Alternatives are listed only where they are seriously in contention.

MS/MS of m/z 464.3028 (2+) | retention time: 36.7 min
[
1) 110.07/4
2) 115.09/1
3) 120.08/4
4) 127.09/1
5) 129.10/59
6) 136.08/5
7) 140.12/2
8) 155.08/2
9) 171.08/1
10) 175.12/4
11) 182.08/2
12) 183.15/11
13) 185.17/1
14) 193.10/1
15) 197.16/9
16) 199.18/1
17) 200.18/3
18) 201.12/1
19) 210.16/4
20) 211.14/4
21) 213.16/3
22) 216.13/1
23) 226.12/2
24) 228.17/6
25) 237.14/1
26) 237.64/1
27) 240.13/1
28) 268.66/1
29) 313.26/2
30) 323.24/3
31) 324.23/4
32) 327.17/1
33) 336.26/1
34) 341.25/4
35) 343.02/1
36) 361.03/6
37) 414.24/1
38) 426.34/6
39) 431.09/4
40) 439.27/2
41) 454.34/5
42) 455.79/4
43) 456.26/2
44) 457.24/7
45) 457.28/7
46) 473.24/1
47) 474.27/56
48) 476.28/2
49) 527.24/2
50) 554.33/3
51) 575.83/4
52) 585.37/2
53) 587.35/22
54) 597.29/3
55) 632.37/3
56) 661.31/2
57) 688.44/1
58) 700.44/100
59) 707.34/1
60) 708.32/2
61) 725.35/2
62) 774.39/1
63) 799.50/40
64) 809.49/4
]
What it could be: {"KVLIPTTR": "near certain, 99%"}
Mass error: -0.3 ppm
Explained intensity: 63%
Bonds covered: 5 of 7
From protein: FYVE and coiled-coil domain-containing protein 1 (FYCO1, Q9BQS8)
Position in protein: 1417-1424
Neutral mass: 926.591 Da
Residues whose order the peaks leave open: P5-T7
Fragment annotation:
175.12: y(1)
185.17: internal VL-CO
200.18: a(2)
210.16: b(2)-H2O
211.14: b(2)-NH3
213.16: internal VL
228.17: b(2)
237.64: y(4)++
313.26: a(3)
323.24: b(3)-H2O
324.23: b(3)-NH3
341.25: b(3)
426.34: a(4)
454.34: b(4)
455.79: p-NH3++
456.26: y(4)-H2O
457.24: y(4)-NH3
474.27: y(4)
587.35: y(5)
700.44: y(6)
799.50: y(7)

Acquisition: Source species: Homo sapiens. Enzyme: none (no digestion step). MS2 spectra: HCD, acquired on Orbitrap Fusion Lumos.